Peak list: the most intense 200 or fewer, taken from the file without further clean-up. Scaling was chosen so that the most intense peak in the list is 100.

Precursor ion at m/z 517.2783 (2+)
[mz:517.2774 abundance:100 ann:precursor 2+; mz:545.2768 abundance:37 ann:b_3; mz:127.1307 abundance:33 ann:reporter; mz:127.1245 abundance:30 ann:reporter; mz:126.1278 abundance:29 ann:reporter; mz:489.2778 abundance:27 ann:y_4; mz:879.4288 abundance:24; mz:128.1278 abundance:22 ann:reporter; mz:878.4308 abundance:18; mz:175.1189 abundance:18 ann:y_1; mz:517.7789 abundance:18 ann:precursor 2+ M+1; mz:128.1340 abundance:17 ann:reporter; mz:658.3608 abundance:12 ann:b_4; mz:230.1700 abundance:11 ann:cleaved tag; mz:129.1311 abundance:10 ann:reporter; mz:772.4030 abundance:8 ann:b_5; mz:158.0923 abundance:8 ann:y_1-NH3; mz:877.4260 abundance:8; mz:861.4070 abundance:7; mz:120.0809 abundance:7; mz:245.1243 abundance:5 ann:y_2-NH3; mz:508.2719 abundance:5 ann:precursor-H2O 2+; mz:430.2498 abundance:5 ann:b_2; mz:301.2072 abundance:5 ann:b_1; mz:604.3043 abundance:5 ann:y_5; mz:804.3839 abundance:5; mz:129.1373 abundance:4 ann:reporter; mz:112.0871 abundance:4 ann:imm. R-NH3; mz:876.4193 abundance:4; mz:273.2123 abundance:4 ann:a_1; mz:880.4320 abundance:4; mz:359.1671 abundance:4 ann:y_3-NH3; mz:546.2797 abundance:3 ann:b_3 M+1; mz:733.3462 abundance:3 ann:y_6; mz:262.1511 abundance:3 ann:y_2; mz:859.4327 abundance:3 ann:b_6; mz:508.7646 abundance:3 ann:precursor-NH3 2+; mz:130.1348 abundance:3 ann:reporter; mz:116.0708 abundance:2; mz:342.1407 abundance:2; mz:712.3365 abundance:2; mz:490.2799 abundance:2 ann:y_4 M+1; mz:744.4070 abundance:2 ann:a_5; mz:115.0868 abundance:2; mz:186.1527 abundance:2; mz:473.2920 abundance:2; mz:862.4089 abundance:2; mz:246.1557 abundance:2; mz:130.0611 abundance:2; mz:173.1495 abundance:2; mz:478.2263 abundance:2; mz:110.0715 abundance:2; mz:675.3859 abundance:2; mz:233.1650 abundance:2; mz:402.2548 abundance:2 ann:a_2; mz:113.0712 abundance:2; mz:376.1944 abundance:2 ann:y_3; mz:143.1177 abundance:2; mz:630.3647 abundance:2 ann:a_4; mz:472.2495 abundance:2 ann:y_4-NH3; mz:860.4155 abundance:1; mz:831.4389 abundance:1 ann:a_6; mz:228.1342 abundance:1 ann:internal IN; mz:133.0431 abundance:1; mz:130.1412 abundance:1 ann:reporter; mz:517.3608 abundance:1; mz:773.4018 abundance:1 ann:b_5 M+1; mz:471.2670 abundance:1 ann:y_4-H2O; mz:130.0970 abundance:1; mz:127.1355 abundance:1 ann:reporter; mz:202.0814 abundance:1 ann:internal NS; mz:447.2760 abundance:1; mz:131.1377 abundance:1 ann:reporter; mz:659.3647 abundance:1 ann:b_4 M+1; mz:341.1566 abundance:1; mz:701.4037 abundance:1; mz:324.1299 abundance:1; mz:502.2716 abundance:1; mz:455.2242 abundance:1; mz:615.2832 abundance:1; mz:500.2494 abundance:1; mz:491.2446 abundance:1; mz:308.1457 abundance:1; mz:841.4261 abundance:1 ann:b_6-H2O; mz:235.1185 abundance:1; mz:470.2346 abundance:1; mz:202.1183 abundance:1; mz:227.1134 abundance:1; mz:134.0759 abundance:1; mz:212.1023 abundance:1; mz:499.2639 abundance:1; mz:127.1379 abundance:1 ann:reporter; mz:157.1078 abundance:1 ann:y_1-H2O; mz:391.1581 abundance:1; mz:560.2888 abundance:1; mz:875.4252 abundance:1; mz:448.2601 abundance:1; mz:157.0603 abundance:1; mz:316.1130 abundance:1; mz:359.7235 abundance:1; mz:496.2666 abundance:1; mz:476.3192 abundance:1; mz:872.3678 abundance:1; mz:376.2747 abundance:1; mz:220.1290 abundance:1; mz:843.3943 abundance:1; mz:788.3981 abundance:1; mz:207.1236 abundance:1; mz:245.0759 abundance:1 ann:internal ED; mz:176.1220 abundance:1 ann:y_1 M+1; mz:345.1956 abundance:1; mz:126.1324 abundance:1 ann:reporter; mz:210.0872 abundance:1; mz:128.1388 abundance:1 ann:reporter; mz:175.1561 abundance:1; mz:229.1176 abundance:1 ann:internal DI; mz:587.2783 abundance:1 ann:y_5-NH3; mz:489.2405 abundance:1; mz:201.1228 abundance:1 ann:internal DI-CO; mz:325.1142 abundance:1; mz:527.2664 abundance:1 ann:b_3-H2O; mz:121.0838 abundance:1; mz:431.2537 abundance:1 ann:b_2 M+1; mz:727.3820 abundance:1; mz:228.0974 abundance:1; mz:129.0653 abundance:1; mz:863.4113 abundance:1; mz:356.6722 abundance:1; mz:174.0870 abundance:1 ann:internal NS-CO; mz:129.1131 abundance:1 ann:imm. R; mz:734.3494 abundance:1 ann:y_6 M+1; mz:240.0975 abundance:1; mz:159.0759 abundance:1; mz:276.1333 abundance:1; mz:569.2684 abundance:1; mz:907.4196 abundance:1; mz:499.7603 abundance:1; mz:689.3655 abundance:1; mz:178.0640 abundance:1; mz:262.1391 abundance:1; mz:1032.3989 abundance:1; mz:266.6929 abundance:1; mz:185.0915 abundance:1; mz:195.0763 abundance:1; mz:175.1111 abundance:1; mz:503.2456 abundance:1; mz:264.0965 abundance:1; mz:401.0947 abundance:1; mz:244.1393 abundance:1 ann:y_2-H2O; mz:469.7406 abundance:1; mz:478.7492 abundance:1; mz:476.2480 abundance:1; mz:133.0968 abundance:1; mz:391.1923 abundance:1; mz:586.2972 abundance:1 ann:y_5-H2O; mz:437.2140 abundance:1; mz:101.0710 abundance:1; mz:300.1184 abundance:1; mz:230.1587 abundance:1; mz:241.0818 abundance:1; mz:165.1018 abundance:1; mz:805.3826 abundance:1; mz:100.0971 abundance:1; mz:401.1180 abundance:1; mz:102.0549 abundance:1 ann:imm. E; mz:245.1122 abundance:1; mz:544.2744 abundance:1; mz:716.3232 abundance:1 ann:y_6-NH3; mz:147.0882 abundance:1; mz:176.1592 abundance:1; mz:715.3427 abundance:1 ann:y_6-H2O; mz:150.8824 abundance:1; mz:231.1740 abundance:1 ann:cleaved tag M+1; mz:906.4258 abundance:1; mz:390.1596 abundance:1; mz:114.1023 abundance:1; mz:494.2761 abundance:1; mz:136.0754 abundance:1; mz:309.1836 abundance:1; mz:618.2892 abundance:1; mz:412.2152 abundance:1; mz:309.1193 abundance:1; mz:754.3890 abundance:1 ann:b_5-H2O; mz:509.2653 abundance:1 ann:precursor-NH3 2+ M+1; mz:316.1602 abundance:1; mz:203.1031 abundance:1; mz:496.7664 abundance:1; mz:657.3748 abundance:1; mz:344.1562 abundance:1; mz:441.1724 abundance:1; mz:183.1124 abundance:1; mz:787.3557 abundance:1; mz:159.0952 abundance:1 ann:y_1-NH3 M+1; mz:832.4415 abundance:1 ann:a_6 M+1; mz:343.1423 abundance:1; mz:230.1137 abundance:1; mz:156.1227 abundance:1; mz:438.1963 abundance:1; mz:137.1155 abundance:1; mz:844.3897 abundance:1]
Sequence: (+229.16)-AEDINSR (90%); alternatively (+229.16)-AEDLNSR (10%)
PTMs: a TMT 6/10/11-plex tag on the N-terminus; Chemical formula: C39[13C]4H73N12[15N]O16; Matched intensity: 74%; Cleavages seen: 6 of 6; Precursor neutral mass: 1032.542 Da; Order taken from the database: none

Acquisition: The sample analysed here came from Rattus norvegicus. The digesting enzyme was trypsin. Acquisition details: instrument Q Exactive, fragmentation HCD.